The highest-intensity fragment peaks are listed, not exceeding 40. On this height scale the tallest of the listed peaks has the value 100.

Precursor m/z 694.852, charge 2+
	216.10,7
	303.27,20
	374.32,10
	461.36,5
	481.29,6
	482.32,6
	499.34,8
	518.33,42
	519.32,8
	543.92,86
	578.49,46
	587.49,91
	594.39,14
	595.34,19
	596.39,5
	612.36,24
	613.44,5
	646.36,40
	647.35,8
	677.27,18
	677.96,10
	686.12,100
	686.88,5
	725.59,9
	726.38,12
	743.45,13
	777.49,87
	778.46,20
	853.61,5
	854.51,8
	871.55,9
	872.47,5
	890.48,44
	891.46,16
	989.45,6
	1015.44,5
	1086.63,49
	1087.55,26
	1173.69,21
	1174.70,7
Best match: TNSPVIMQGSAGAR
Certainty: secure, 99%
Chemical formula: C56H97N19O20S
Theoretical neutral mass: 1387.6878 Da
Explained intensity: 96%
Bonds covered: 9 of 13
Measured neutral mass: 1387.689 Da
Interpreted peaks:
686.12	precursor-18^2
587.49	y12^2
777.49	y8
543.92	y11^2
1086.63	y11
578.49	y12-18^2
890.48	y9
518.33	y6
646.36	y7
1087.55	y11 iso1
612.36	b6
1173.69	y12
778.46	y8 iso1
303.27	y3 or b3
595.34	b6-17
891.46	y9 iso1
594.39	b6-18
743.45	b7
726.38	b7-17
374.32	y4
725.59	b7-18
871.55	b8
519.32	y6 iso1
647.35	y7 iso1
854.51	b8-17
499.34	b5
1174.70	y12 iso1
216.10	b2
482.32	b5-17
989.45	y10
481.29	b5-18
613.44	b6 iso1
461.36	y5
1015.44	b10
853.61	b8-18
596.39	b6-17 iso1

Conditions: Species in the dataset: Bathymodiolus thermophilus and Bathymodiolus azoricus. The sample: material: gill tissue. Proteins were cut into peptides with trypsin. Expect fragment mass errors of up to 0.5 m/z.